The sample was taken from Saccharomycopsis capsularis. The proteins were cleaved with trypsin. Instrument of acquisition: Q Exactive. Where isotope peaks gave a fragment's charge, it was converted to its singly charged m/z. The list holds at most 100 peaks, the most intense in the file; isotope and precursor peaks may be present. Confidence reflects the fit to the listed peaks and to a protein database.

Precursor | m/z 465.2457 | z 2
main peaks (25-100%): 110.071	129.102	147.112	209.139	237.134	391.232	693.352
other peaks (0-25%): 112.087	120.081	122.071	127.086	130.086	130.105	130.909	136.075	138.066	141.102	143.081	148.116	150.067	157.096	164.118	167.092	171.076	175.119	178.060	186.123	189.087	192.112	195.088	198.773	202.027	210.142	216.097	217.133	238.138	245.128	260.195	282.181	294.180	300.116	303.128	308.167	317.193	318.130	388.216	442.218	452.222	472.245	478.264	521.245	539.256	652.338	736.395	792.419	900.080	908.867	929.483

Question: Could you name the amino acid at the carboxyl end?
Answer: It is lysine (K).

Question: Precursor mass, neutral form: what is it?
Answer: 928.477 Da. Working: subtract the proton mass 1.00728 from the m/z, then multiply by 2.

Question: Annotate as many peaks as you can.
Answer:
y1 +K 147.112
y2 +F 294.180
y3 +P 391.232
y4 +S 478.264
y6 +SQ 693.352
y7 +V 792.419
b2 +HV 237.134
b4 +SQ 452.222
b5 +S 539.256
y1-18 129.102
y1-17 130.086
b5-18 521.245
a2 209.139
p 929.483
internal-SQ 216.097
internal-PF-28 217.133
internal-PF 245.128
internal-SQS 303.128
imm(H) 110.071
imm(F) 120.081
y1-18 isotope 130.105
y1 isotope 148.116
a2 isotope 210.142
b2 isotope 238.138

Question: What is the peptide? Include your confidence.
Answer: {"HVSQSPFK": "almost certain, 99%"}

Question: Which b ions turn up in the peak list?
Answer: b2, b4 and b5.

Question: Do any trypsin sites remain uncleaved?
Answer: No, none.